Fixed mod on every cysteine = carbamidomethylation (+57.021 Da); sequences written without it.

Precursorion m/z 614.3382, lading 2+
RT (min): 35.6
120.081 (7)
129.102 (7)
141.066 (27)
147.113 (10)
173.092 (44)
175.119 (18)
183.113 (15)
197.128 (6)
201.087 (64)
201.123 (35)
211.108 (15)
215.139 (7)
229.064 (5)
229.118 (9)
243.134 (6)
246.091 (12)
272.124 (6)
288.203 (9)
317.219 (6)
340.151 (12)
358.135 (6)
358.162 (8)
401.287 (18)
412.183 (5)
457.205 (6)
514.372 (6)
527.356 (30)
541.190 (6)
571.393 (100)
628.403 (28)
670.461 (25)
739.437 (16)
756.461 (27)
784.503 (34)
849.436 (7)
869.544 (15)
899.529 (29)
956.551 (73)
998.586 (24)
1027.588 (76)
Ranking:
1. GE(me)AGDNVGLLLR | very likely, 90%
Chemical formula: C52H90N16O18; Theoretical neutral mass: 1226.6619 Da; Bond coverage: 10 of 11; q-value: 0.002; From protein: Elongation factor Tu (tuf, A5FIJ9); Position in protein: 270-281; Organism: Flavobacterium johnsoniae; Order not shown by the fragments: G1-E2
Labelled peaks: 571.393: y5, 1027.588: y10, 956.551: y9, 201.087: b2, 173.092: a2, 784.503: y7, 899.529: y8, 670.461: y6, 401.287: y3, 175.119: y1, 288.203: y2, 358.135: internal-AGDN, 272.124: b3, 514.372: y4, 541.190: b6-NH3

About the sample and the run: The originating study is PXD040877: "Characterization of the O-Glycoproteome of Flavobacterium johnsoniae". The sample was taken from Flavobacterium johnsoniae UW101. Experimental condition: strain: UW101; extract: SDS-PAGE gel bands, trypsin digest. Enzyme: trypsin. Data acquired on Orbitrap Fusion Lumos.